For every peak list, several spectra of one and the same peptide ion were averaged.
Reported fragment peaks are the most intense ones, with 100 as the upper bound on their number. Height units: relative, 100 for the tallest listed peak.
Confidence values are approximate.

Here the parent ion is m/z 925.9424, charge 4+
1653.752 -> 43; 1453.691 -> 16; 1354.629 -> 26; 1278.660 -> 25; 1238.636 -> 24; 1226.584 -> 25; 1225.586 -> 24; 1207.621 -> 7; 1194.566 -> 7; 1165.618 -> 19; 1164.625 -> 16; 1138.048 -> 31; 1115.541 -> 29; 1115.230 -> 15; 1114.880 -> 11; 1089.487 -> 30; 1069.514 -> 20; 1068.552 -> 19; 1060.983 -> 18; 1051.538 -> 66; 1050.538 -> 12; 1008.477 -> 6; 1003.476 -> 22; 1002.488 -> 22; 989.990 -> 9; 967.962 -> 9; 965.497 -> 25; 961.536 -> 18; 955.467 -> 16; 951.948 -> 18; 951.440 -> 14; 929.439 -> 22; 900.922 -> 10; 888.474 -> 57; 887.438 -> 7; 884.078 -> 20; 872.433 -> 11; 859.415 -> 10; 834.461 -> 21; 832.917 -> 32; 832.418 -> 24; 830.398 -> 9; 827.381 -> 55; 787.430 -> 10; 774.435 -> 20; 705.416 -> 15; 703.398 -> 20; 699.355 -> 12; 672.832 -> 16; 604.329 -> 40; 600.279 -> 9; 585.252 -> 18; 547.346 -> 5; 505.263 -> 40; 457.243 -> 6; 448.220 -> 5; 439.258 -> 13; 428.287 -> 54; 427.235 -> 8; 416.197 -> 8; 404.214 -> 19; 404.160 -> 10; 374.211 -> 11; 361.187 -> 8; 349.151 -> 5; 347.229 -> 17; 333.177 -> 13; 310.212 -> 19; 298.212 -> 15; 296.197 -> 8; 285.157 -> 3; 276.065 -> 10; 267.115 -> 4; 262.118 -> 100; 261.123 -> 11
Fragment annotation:
276.065,b2+
285.157,NAV internal
296.197,PVV internal
333.177,y3+
349.151,YNA internal
404.160,b3+
404.214,y4+
427.235,PVVM internal
448.220,YNAV internal
505.263,y5+
600.279,b5+
604.329,y6+
672.832,b12++
699.355,b6+
703.398,y7+
774.435,y8+
830.398,b7+
884.078,b25+++
888.474,y9+
967.962,b18++
1003.476,b19++
1051.538,y10+
1060.983,b20++
1089.487,b21++
1164.625,y11+
1165.618,y11+ iso1
Sequence: C[Carbamidomethyl]DKPVVMVGAMRPSTSMSADGPFN[Deamidated]LYNAVVTAADK (confidence 99%)
Mods: carbamidomethylation on C1 and deamidation on N24; Bond coverage: 19 of 34; Taxon: Escherichia coli; Residues whose order the peaks leave open: C1-D2, P4-V5, V8-R12, P13-S18, P22-N24, A33-K35

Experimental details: Origin (species): Escherichia coli. The technique used to fragment the peptides was HCD.